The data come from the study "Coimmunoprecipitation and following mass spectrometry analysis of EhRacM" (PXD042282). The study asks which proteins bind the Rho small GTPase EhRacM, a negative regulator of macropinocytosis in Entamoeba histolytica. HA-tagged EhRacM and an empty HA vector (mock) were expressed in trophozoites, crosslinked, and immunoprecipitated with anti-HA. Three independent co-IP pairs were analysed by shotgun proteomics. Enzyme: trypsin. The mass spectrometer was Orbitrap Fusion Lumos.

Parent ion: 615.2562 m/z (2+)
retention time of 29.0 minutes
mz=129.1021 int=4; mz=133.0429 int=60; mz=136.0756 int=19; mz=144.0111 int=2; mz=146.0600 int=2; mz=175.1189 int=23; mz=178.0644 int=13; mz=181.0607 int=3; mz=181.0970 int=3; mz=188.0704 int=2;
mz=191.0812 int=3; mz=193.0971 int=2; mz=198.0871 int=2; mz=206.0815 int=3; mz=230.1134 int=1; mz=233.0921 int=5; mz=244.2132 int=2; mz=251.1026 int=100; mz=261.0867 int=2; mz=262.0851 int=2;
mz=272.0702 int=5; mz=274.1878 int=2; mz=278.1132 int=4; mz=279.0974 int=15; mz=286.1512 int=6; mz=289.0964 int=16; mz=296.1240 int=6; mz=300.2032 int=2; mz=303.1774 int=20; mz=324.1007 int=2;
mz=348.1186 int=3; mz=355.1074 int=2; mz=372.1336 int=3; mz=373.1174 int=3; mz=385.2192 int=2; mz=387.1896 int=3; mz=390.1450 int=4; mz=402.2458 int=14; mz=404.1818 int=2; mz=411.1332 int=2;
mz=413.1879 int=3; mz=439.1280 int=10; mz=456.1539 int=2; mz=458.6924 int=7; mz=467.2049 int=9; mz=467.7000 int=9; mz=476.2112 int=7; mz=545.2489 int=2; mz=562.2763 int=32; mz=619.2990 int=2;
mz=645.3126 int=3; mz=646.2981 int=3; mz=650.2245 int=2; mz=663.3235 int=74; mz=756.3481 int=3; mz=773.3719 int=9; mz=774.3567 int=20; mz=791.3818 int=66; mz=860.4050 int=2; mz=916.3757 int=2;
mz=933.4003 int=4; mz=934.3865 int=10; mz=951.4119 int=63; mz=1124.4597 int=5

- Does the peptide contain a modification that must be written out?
  Yes, modified as follows: carbamidomethylation on C3 and carbamidomethylation on C6.

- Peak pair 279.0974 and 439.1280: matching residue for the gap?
  Here the gap is 160.0306, a match for cysteine (C) with carbamidomethylation with its residue mass of 160.0306.

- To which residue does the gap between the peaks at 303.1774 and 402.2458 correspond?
  Observed difference: 99.0684. Matching residue: valine (V). Residue mass: 99.0684.

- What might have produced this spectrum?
  DYC(cam)QTC(cam)VQR
ID confidence: near certain

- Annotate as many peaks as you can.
  C(cam) immonium at 133.04, Y immonium at 136.08, y1 at 175.12, int. QT at 230.11, a2 at 251.10, b2-H2O at 261.09, int. TC(cam) at 262.09, b2 at 279.10, y2-NH3 at 286.15, int. C(cam)Q at 289.10, y2 at 303.18, int. YC(cam) at 324.10, int. C(cam)QT-H2O at 372.13, y3-NH3 at 385.22, y6-H2O 2+ at 387.19, int. C(cam)QT at 390.15, y3 at 402.25, a3 at 411.13, b3 at 439.13, y7-H2O 2+ at 467.20, y7-NH3 2+ at 467.70, y7 2+ at 476.21, y4-NH3 at 545.25, y4 at 562.28, y5-H2O at 645.31, y5-NH3 at 646.30, b5-H2O at 650.22, y5 at 663.32, y6-H2O at 773.37, y6-NH3 at 774.36, y6 at 791.38, y7-H2O at 933.40, y7-NH3 at 934.39, y7 at 951.41